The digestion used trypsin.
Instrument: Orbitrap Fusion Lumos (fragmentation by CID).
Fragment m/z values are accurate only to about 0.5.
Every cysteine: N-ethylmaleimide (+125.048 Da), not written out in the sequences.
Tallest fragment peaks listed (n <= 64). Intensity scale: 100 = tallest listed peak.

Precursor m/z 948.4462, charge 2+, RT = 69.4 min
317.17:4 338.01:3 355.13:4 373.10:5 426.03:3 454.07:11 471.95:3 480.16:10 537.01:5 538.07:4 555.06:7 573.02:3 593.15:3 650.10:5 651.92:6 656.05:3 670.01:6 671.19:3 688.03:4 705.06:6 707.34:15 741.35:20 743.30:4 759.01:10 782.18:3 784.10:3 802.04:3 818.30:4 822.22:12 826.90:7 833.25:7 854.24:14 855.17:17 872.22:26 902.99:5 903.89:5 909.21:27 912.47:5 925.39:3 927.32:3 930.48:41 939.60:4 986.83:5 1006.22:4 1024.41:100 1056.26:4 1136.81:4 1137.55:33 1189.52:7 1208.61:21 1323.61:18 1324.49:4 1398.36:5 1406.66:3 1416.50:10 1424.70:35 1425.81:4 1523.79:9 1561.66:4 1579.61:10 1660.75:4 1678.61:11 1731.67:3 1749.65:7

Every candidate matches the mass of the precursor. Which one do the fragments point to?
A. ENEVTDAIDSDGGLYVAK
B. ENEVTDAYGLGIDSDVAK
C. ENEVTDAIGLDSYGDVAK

Candidate A. Matched b and y ions stand at 25 for A, 15 for B and 19 for C.

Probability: 99%
Labelled peaks: y(10) = 1024.41, y(14) = 1424.70, y(11) = 1137.55, y(9) = 909.21, b(8) = 872.22, y(12) = 1208.61, b(7)-H2O = 741.35, y(13) = 1323.61, b(8)-NH3 = 855.17, y(7) = 707.34, b(8)-H2O = 854.24, y(8) = 822.22, b(16) = 1678.61, b(4)-H2O = 454.07, b(7) = 759.01, y(4) = 480.16, b(15) = 1579.61, b(14) = 1416.50, y(15) = 1523.79, b(5)-H2O = 555.06, b(11) = 1189.52, y(16)++ = 826.90, b(3) = 373.10, b(15)-H2O = 1561.66, y(14) isotope = 1425.81, b(16)-H2O = 1660.75, b(6) = 688.03, y(3) = 317.17, b(10)-H2O = 1056.26, b(3)-H2O = 355.13, y(13) isotope = 1324.49, precursor-H2O++ = 939.60, b(5) = 573.02, b(17)-H2O = 1731.67, b(4) = 471.95, y(5) = 593.15, y(14)-H2O = 1406.66